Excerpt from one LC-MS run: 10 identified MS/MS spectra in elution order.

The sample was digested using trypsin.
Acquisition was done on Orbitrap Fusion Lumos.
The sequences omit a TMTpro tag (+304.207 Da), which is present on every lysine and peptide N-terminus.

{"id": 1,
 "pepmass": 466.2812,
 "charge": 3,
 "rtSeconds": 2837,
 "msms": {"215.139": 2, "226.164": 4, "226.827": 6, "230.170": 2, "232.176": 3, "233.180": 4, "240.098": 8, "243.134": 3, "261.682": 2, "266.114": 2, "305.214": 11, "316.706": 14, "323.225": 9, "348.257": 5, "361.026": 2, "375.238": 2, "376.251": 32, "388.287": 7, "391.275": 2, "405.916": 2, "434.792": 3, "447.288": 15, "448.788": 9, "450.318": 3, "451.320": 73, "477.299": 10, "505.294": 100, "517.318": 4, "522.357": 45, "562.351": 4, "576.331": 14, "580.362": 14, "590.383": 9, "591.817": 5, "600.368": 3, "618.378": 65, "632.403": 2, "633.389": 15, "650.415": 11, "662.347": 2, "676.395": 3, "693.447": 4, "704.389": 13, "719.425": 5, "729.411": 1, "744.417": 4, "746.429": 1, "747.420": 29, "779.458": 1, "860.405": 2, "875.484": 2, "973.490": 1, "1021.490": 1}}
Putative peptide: AELEQAK (95%)
Calculated monoisotopic mass: 1395.8219 Da
Peak identities:
215.139 EL-CO internal
226.164 y1^2+
243.134 EL internal
261.682 y2^2+
305.214 intact tag
348.257 a1
376.251 b1
451.320 y1
477.299 a2
505.294 b2
522.357 y2
590.383 a3
600.368 b3-H2O
618.378 b3
632.403 y3-H2O
633.389 y3-NH3
650.415 y3
719.425 a4
729.411 b4-H2O
747.420 b4
779.458 y4
875.484 b5

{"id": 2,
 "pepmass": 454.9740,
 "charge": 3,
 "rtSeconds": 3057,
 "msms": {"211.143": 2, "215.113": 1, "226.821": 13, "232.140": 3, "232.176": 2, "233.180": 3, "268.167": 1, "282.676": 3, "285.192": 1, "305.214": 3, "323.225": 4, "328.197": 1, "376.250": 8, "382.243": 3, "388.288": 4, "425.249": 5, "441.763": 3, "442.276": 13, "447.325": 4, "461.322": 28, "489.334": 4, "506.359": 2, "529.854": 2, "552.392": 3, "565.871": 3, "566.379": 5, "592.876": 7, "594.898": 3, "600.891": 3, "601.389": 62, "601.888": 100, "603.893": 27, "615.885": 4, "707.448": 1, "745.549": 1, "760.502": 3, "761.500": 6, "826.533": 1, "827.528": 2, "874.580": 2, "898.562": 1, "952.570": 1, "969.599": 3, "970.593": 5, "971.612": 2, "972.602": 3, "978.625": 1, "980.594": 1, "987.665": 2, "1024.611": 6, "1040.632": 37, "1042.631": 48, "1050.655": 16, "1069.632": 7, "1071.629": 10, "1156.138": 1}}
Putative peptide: ALKPLGR (90%)
Calculated monoisotopic mass: 1361.9004 Da
Peak identities:
215.113 y2-NH3
232.140 y2
305.214 intact tag
328.197 y3-NH3
376.250 b1
425.249 y4-NH3
442.276 y4
461.322 b3^2+
489.334 b2
594.898 b6^2+
874.580 y5
987.665 y6

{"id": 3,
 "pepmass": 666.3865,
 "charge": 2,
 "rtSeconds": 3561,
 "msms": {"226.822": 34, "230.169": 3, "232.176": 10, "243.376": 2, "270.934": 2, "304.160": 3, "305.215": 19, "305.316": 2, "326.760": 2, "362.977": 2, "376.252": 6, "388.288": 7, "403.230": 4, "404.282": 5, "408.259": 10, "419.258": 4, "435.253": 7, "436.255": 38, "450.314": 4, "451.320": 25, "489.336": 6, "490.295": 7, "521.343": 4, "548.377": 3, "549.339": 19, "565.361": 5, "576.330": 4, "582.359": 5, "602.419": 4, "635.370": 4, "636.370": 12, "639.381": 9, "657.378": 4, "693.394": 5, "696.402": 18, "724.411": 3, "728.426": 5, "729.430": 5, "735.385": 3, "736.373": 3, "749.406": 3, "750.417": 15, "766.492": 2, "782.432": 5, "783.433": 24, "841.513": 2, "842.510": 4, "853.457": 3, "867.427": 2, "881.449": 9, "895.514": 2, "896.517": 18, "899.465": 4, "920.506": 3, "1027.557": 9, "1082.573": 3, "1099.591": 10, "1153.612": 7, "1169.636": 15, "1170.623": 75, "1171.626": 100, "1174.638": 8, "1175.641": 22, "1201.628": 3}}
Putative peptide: MLSGGMK (99%)
Calculated monoisotopic mass: 1330.7598 Da
Peak identities:
305.215 intact tag
408.259 a1
436.255 b1
451.320 y1
521.343 a2
549.339 b2
582.359 y2
636.370 b3
639.381 y3
657.378 precursor-H2O^2+
693.394 b4
696.402 y4
750.417 b5
783.433 y5
853.457 a6
881.449 b6
896.517 y6

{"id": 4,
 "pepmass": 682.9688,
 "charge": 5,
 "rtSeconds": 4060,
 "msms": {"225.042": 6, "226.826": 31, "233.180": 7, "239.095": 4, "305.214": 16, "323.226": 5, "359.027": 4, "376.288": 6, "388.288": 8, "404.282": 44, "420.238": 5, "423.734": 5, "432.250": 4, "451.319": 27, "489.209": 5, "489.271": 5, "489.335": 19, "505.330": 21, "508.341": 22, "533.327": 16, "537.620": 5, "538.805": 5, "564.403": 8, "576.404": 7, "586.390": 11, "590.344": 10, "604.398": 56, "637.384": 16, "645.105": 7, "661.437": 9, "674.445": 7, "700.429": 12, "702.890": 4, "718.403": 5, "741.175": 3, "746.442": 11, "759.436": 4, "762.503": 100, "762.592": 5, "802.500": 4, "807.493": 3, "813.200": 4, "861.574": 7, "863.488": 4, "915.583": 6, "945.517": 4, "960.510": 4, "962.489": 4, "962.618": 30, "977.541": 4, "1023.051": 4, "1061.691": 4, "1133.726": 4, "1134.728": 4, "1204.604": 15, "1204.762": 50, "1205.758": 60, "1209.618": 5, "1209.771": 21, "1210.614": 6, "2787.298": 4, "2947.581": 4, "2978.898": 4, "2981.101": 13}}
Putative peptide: DLGQQGGVKPEEVDWQDNGLEGK (90%)
Calculated monoisotopic mass: 3409.7935 Da
Peak identities:
305.214 intact tag
420.238 b1
451.319 y1
505.330 a2
508.341 y2
533.327 b2
590.344 b3
637.384 y3
718.403 b4
746.442 b9^2+
807.493 y5
960.510 b7
Likely co-fragmented peptide: VTVPTLK [z=2] - y2 564.403, b3 604.398, y4 762.503, b5 802.500, y5 861.574, b6 915.583, y6 962.618

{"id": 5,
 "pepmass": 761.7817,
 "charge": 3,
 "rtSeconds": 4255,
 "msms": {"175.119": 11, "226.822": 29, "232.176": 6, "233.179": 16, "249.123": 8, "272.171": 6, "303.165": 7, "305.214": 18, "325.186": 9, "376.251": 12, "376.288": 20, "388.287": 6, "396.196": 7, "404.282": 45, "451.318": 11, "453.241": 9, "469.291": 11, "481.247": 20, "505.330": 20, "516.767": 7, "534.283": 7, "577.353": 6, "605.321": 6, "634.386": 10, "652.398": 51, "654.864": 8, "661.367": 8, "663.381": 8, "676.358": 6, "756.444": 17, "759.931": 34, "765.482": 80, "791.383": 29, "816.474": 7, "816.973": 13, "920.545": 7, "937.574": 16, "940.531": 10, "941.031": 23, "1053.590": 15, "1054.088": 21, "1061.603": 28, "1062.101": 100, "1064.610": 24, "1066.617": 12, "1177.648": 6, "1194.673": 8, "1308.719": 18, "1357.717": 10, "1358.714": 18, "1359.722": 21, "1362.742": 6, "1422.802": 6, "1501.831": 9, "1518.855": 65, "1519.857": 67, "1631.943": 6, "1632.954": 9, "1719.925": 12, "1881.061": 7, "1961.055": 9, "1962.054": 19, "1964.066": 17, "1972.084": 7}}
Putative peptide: VTFLPINQESAATKR (99%)
Calculated monoisotopic mass: 2282.3244 Da
Peak identities:
175.119 y1
305.214 intact tag
325.186 PIN internal
376.288 a1
404.282 b1
469.291 y6^2+
505.330 b2
634.386 b3-H2O
652.398 b3
654.864 y9^2+
759.931 y11^2+
765.482 b4
816.474 y12^2+
816.973 y12^2+ isotope
920.545 y6-NH3
937.574 y6
940.531 y14^2+
1066.617 y7
1177.648 y8-NH3
1194.673 y8
1308.719 y9
1501.831 y11-NH3
1518.855 y11
1519.857 y11 isotope
1631.943 y12
1632.954 y12 isotope

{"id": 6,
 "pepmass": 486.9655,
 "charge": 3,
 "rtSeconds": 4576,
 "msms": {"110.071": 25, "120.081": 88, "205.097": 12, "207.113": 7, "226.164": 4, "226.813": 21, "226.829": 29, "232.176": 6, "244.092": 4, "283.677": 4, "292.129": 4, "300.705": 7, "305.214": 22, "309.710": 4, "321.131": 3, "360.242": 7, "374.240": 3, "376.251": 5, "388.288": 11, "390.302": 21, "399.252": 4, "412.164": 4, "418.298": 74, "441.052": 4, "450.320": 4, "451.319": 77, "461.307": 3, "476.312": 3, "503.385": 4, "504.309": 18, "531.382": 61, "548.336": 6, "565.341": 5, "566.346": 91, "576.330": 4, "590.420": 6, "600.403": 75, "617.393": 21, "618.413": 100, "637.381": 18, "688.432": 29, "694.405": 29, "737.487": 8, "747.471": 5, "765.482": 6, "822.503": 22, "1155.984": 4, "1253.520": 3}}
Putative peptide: ILSFGADK (99%)
Calculated monoisotopic mass: 1457.8739 Da
Peak identities:
120.081 immonium F
205.097 FG internal
226.164 y1^2+
244.092 GAD internal
283.677 y2^2+
292.129 SFG internal
305.214 intact tag
390.302 a1
418.298 b1
451.319 y1
503.385 a2
531.382 b2
548.336 y2-H2O
566.346 y2
590.420 a3
600.403 b3-H2O
618.413 b3
637.381 y3
694.405 y4
737.487 a4
747.471 b4-H2O
765.482 b4
822.503 b5

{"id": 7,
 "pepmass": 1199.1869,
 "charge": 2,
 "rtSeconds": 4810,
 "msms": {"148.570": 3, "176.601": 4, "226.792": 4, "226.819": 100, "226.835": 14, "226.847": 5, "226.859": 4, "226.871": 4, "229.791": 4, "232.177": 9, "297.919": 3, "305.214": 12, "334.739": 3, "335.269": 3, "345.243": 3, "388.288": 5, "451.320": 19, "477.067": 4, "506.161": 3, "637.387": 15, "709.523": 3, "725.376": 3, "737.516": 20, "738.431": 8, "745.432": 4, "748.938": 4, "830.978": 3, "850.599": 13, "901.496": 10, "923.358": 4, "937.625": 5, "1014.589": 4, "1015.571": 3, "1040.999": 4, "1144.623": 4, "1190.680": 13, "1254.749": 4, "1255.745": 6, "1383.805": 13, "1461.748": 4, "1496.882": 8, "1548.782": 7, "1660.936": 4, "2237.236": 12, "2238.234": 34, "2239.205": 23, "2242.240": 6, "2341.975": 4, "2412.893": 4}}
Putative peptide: KISWMEIYTGEK (99%)
Calculated monoisotopic mass: 2396.3595 Da
Peak identities:
305.214 intact tag
451.320 y1
637.387 y3
709.523 a1
737.516 b1
738.431 y4
748.938 b7^2+
850.599 b2
901.496 y5
937.625 b3
1014.589 y6
1190.680 precursor-NH3^2+
1254.749 b5
1255.745 b5 isotope
1383.805 b6
1496.882 b7

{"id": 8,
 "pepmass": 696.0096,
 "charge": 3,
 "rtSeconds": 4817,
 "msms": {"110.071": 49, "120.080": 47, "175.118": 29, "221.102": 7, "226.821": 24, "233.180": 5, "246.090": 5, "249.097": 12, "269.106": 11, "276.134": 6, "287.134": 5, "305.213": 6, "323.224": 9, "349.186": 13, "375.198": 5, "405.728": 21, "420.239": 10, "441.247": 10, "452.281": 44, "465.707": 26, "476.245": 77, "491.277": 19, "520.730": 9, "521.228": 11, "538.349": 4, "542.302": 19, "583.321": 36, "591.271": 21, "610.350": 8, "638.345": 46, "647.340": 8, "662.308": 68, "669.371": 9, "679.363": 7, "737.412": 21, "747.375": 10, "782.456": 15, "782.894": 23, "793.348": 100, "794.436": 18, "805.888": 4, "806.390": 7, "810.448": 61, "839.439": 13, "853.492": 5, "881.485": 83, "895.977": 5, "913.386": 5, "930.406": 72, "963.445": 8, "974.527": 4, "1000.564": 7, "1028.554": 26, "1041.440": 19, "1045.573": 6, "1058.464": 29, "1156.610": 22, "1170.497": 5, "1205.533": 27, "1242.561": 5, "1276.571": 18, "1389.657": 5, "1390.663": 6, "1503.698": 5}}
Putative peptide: FMNLAFQHMADTAER (99%)
Calculated monoisotopic mass: 2085.0097 Da
Peak identities:
110.071 immonium H
120.080 immonium F
175.118 y1
246.090 MN internal
269.106 HM internal
276.134 FQ internal
287.134 y2-NH3
305.213 intact tag
375.198 y3
452.281 b1
465.707 y8^2+
476.245 y4
520.730 y9-H2O^2+
521.228 y9-NH3^2+
583.321 b2
591.271 y5
647.340 b8^2+
662.308 y6
669.371 a3
782.456 a4
793.348 y7
805.888 b11^2+
806.390 b11^2+ isotope
810.448 b4
853.492 a5
881.485 b5
913.386 y8-NH3
930.406 y8
1000.564 a6
1028.554 b6
1041.440 y9-NH3
1058.464 y9
1156.610 b7
1205.533 y10
1276.571 y11
1389.657 y12
1390.663 y12 isotope
1503.698 y13

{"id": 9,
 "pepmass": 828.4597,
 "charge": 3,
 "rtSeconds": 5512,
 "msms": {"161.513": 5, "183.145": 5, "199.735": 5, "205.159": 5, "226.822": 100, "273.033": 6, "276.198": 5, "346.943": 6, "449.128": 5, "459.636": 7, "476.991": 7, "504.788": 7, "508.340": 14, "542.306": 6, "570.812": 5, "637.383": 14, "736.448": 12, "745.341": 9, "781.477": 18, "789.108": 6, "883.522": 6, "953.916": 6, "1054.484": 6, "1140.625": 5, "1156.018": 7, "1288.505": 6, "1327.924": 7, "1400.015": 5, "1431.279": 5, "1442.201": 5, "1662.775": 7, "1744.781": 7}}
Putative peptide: ISYISTGGGAFLEFVEGK (90%)
Calculated monoisotopic mass: 2482.3605 Da
Peak identities:
508.340 y2
637.383 y3
736.448 y4
781.477 b4
883.522 y5
1140.625 b9

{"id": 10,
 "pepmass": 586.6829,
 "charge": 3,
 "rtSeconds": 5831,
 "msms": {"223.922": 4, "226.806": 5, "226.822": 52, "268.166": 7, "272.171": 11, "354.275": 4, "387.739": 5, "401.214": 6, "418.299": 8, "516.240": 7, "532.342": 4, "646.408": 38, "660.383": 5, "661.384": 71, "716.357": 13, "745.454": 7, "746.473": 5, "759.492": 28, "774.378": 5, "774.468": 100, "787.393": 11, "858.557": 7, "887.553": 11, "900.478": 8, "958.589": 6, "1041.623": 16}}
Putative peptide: VLEIVLASLDEPR (99%)
Calculated monoisotopic mass: 1757.0259 Da
Peak identities:
272.171 y2
401.214 y3
516.240 y4
646.408 b3
716.357 y6
759.492 b4
787.393 y7
858.557 b5
900.478 y8